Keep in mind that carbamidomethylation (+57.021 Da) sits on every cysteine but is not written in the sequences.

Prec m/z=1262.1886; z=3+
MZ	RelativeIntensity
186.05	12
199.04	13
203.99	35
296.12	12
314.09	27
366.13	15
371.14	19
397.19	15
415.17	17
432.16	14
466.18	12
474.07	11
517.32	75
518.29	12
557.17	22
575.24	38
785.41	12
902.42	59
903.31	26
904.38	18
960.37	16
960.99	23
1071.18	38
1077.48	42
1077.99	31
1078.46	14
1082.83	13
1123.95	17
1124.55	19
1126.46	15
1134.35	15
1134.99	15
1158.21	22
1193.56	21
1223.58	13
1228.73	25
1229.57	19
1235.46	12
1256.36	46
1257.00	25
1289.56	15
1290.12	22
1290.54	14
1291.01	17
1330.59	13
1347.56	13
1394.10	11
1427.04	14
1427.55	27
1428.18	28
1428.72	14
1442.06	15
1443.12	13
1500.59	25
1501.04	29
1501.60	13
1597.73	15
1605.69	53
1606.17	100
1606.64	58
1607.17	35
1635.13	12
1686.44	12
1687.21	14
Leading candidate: TPDTCPLFCDFYNPHGGCEWHYQPCGAPCLK (prob. 0.99)
Modified residues: only the fixed ones | Chemical formula: C166H230N44O49S5 | Calculated monoisotopic mass: 3783.5462 Da | Share of listed intensity explained: 47% | Bonds covered: 14 of 30 | Organism: Homo sapiens | Stretches of unproven order: T1-P2, P6-L7, C9-D10, F11-Y12, P14-H15, G16-W20, Y22-Q23, P24-A27, P28-K31
Ions assigned:
m/z 517.32: y4
m/z 902.42: y8
m/z 1193.56: y10
m/z 1330.59: y11
m/z 960.37: y16(2+)
m/z 1077.48: y18(2+)
m/z 1134.35: y19(2+)
m/z 1289.56: y21(2+)
m/z 1427.55: y23(2+)
m/z 1501.04: y24(2+)
m/z 1606.17: y26(2+)
m/z 1158.21: y28(3+)
m/z 199.04: b2
m/z 314.09: b3
m/z 415.17: b4
m/z 575.24: b5
m/z 785.41: b7
m/z 1442.06: b23(2+)
m/z 1635.13: b27(2+)
m/z 296.12: b3-H2O
m/z 397.19: b4-H2O
m/z 557.17: b5-H2O
m/z 1256.36: prec-H2O(3+)
m/z 518.29: y4 13C
m/z 903.31: y8 13C

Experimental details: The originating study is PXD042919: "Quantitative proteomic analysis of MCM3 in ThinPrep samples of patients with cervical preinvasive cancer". In terms of species, the sample is from Homo sapiens. Pilot clinical proteomics study testing whether proteins measured in residual ThinPrep cervical cytology samples (notably MCM3 and EVPL) can discriminate women with no lesion (NILM), ASC-US and low-grade lesion or worse (≥LSIL). These runs are the label-free DDA shotgun analyses of individual patient ThinPrep samples, measured in monthly batches on two Orbitrap instruments; targeted PRM was used for quantification. The sample: material: cervical cytology cells (ThinPrep liquid-based sample); method: Orbitrap Fusion, DDA. The digestion used trypsin. Fragment m/z values are accurate only to about 0.5.